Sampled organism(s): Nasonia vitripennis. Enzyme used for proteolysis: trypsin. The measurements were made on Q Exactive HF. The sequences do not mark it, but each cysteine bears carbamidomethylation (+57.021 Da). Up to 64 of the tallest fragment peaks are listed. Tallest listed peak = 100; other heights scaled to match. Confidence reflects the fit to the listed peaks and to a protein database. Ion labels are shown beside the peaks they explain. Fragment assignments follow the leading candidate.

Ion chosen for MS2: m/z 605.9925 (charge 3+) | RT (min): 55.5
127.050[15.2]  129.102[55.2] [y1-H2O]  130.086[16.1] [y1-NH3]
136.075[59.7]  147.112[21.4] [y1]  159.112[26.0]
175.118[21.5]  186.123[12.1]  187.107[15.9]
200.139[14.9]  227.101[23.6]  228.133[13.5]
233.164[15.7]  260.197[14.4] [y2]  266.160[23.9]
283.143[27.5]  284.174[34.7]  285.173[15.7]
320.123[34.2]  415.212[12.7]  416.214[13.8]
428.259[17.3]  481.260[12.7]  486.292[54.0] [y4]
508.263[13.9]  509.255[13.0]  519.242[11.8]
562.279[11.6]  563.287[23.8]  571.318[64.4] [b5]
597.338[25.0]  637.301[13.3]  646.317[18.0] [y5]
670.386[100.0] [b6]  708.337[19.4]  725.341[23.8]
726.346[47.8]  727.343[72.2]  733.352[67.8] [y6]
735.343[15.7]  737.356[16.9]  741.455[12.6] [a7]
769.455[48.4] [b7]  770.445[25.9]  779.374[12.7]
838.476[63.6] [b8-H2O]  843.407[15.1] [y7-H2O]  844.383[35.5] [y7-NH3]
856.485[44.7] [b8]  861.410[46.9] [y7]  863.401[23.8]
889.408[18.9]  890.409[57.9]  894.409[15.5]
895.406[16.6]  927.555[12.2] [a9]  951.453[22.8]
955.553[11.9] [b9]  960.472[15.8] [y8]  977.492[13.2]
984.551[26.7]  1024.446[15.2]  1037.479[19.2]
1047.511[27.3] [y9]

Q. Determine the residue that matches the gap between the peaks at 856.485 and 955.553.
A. gap=99.068; residue=valine (V); residue mass=99.068

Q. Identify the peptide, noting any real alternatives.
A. VRLSDVVSVQSCPEIK (confidence 0.99)

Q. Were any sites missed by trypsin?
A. The count is 1, after R2.